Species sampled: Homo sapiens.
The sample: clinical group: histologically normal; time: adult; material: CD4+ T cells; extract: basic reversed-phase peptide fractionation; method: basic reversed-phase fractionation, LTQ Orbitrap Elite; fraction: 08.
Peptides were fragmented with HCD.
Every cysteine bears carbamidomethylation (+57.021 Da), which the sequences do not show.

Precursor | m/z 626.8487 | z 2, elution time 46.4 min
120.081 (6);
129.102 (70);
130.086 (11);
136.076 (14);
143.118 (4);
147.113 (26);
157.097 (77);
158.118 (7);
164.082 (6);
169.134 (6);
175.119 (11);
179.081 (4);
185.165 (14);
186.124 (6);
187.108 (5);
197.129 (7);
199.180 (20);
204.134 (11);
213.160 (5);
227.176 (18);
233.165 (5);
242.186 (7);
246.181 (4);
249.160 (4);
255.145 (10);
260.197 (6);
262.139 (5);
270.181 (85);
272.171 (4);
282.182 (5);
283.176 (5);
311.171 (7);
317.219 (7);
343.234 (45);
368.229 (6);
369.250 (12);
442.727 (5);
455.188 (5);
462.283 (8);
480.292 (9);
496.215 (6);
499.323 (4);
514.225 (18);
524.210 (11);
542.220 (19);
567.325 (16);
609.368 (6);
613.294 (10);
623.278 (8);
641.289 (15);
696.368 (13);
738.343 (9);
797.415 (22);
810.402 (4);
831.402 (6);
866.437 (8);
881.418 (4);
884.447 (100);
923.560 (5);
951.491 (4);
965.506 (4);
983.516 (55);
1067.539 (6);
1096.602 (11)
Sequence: (carb)-LLVSTESHPVK, probability 99%
Share of listed intensity explained: 67%
Bonds covered: 10 of 10
Source protein: Ribosomal RNA-processing protein 7 homolog A (RRP7A, Q9Y3A4)
Location: 139-149
Organism: Homo sapiens
Neutral mass: 1251.683 Da
Order not fixed by the main ion series: none
Annotation: a1 = 129.10; y1-NH3 = 130.09; y1 = 147.11; b1 = 157.10; int(PV-CO) = 169.13; int(LV-CO) = 185.17; int(VS) = 187.11; int(PV) = 197.13; int(LV) = 213.16; a2 = 242.19; y2 = 246.18; b2 = 270.18; y3 = 343.23; b3 = 369.25; y8^2+ = 442.73; int(TESH) = 455.19; y4-H2O = 462.28; y4 = 480.29; y5 = 567.33; y6 = 696.37; y7 = 797.42; y8-H2O = 866.44; y8 = 884.45; y9-H2O = 965.51; y9 = 983.52; y10 = 1096.60